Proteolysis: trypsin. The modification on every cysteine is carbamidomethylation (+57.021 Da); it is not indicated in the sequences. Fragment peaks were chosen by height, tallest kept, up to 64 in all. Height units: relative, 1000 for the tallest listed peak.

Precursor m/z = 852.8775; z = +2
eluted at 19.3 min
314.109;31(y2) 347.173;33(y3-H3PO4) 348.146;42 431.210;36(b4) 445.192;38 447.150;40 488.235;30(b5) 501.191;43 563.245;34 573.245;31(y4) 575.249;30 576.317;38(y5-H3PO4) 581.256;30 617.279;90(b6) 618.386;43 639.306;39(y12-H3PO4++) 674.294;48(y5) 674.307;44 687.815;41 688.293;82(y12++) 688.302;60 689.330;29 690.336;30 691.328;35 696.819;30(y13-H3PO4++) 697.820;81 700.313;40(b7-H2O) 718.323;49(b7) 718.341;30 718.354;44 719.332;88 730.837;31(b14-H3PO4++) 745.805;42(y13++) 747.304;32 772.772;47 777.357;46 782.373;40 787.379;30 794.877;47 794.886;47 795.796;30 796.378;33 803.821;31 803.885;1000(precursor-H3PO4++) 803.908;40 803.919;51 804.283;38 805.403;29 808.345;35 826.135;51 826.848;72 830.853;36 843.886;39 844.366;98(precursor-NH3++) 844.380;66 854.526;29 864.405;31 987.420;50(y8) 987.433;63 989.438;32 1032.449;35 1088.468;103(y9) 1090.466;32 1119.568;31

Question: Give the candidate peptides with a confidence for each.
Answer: TLDTGETPSETKMS(ph)K
Probability: 0.98
Competing matches: none

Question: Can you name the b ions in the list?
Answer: b4, b5, b6 and b7.